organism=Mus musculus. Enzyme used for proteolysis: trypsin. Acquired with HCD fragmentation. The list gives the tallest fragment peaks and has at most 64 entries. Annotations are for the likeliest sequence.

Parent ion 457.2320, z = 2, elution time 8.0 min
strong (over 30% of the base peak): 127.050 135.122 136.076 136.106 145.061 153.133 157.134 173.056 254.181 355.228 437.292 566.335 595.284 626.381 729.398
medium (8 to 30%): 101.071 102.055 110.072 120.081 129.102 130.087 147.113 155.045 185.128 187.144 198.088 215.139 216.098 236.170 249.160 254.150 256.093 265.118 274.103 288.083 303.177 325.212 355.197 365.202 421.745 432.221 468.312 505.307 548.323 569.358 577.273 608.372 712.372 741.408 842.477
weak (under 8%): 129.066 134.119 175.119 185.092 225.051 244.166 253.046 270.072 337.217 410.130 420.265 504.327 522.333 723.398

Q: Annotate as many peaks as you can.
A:
153.133 y1 +K(+6.02)
254.181 y2 +T
355.228 y3 +T
468.312 y4 +I
569.358 y5 +T
626.381 y6 +G
741.408 y7 +D
173.056 b2 +DG
288.083 b3 +D
135.122 y1-H2O
136.106 y1-NH3
236.170 y2-H2O
337.217 y3-H2O
608.372 y6-H2O
723.398 y7-H2O
155.045 b2-H2O
270.072 b3-H2O
145.061 a2
256.093 internal-DGT-H2O
274.103 internal-DGT

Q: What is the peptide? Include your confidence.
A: DGDGTITTK(+6.02) - 99%